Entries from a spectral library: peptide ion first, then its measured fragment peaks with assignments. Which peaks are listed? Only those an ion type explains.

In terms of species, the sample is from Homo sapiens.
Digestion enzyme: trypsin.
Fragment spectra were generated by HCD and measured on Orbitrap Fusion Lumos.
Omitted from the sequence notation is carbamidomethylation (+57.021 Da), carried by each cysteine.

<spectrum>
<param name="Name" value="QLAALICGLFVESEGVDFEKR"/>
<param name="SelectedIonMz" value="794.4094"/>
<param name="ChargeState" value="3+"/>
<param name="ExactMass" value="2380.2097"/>
<mz_values>120.08 175.12 185.13 214.15 224.14 242.15 256.16 296.16 303.21 313.19 331.14 366.21 367.20 384.22 444.23 478.21 479.30 480.28 579.32 592.38 694.35 721.35 788.41 806.40 806.90 809.43 850.44 886.42 922.52 942.96 979.48 999.50 1035.02 1061.53 1066.52 1069.59 1070.55 1168.65 1177.55 1195.56 1294.63 1441.69 1611.80 1771.83</mz_values>
<intensity_values>0.497 0.163 0.088 0.604 0.096 0.442 0.158 0.498 0.259 0.289 0.355 0.128 0.562 0.117 0.099 0.168 0.097 0.245 0.268 0.140 0.211 0.141 0.340 0.154 0.251 0.202 0.553 0.690 0.236 0.414 0.188 0.244 0.336 0.094 0.793 0.225 0.324 0.121 0.134 1.000 0.661 0.485 0.183 0.210</intensity_values>
<label>"imm(F)" "y1" "internal LA" "a2" "b2-H2O" "b2" "internal LAA" "b3-NH3" "y2" "b3" "internal ICG" "b4-H2O" "b4-NH3" "b4" "internal LICG" "internal CGLF" "b5-H2O" "b5-NH3" "y4" "b6-H2O" "y5" "y12++" "precursor-H2O+++" "y14++" "y14++ 13C" "b8-H2O" "y7" "y15++" "b9-H2O" "y16++" "y8" "y17++" "y18++" "y19-H2O++" "y9" "b10-H2O" "y19++" "b11-H2O" "y10-H2O" "y10" "y11" "y12" "y14" "y15"</label>
</spectrum>
P(correct): 99%

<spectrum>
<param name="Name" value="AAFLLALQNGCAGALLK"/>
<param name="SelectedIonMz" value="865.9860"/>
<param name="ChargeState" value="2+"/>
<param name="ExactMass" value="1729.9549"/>
<mz_values>120.08 129.10 147.11 233.17 260.20 261.16 290.15 332.20 373.28 375.24 403.23 445.28 488.32 501.34 516.32 559.36 572.38 587.35 789.43 903.47 1014.51 1031.53 1144.61 1198.62 1215.65 1328.73</mz_values>
<intensity_values>0.348 0.316 0.109 0.105 0.138 0.109 0.608 0.130 0.106 0.212 0.416 0.118 0.216 0.137 0.244 0.146 0.101 0.381 0.213 0.531 0.268 0.447 0.650 0.177 1.000 0.371</intensity_values>
<label>"imm(F)" "y1-H2O" "y1" "internal FL-CO" "y2" "internal FL" "b3" "internal AFL" "y3" "a4" "b4" "internal AFLL" "a5" "y5" "b5" "a6" "y6" "b6" "y8" "y9" "y10-NH3" "y10" "y11" "y12-NH3" "y12" "y13"</label>
</spectrum>
P(correct): 99%

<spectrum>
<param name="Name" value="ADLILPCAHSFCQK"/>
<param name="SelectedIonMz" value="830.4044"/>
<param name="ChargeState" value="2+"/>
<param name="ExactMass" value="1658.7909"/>
<mz_values>110.07 129.10 130.09 147.11 187.07 199.18 227.17 229.12 258.14 272.16 282.14 300.15 342.20 385.24 413.24 435.20 455.29 466.19 498.33 519.22 526.32 553.22 567.74 582.27 624.29 669.30 700.29 737.37 806.36 877.40 1037.43 1116.47 1117.46 1134.48 1229.55 1247.56 1360.65</mz_values>
<intensity_values>0.015 0.027 0.014 0.028 0.017 0.029 0.050 0.016 0.017 0.033 0.011 0.561 0.027 0.150 0.328 0.022 0.019 0.024 0.046 0.014 0.038 0.017 0.267 0.031 0.100 0.093 0.030 0.025 0.072 0.055 0.044 0.054 0.040 1.000 0.022 0.243 0.028</intensity_values>
<label>"imm(H)" "y1-H2O" "y1-NH3" "y1" "b2" "internal LI-CO" "internal LI" "internal DL" "y2-NH3" "a3" "b3-H2O" "b3" "internal DLI" "a4" "b4" "y3" "internal DLIL" "internal PCAH" "a5" "y8++" "b5" "internal PCAHS" "y9++" "y4" "y10++" "y5" "internal PCAHSF" "y12++" "y6" "y7" "y8" "y9-H2O" "y9-NH3" "y9" "y10-H2O" "y10" "y11"</label>
</spectrum>
P(correct): 99%

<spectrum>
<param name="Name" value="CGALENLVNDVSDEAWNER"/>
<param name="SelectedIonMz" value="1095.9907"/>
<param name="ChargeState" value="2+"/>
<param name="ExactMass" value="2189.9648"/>
<mz_values>175.12 218.06 228.13 242.15 244.09 261.10 289.10 304.16 357.18 374.18 402.18 403.14 418.20 503.23 531.22 604.28 628.24 645.27 675.32 730.36 740.34 741.32 758.35 804.36 840.39 857.42 919.39 1006.42 1086.49 1087.47 1105.49 1185.56 1220.51 1316.55 1317.53 1334.56 1415.61 1416.61 1433.63 1546.71 1643.72 1660.75 1771.78 1789.79 1902.87</mz_values>
<intensity_values>0.067 0.111 0.041 0.025 0.025 0.033 0.638 0.045 0.057 0.075 0.101 0.025 0.101 0.047 0.130 0.149 0.161 0.069 0.150 0.044 0.038 0.220 0.109 0.208 0.049 0.083 0.093 0.464 0.037 0.046 0.282 0.026 0.292 0.026 0.098 1.000 0.025 0.034 0.845 0.278 0.043 0.334 0.032 0.237 0.044</intensity_values>
<label>"y1" "b2" "internal NL" "internal GAL" "internal EN" "a3" "b3" "y2" "internal LEN" "a4" "b4" "internal SDEA" "y3" "a5" "b5" "y4" "b6-NH3" "b6" "y5" "a7" "b7-H2O" "b7-NH3" "b7" "y6" "b8-NH3" "b8" "y7" "y8" "b10" "precursor-NH3++" "y9" "b11" "y10" "y11-H2O" "y11-NH3" "y11" "y12-H2O" "y12-NH3" "y12" "y13" "y14-NH3" "y14" "y15-H2O" "y15" "y16"</label>
</spectrum>
P(correct): 99%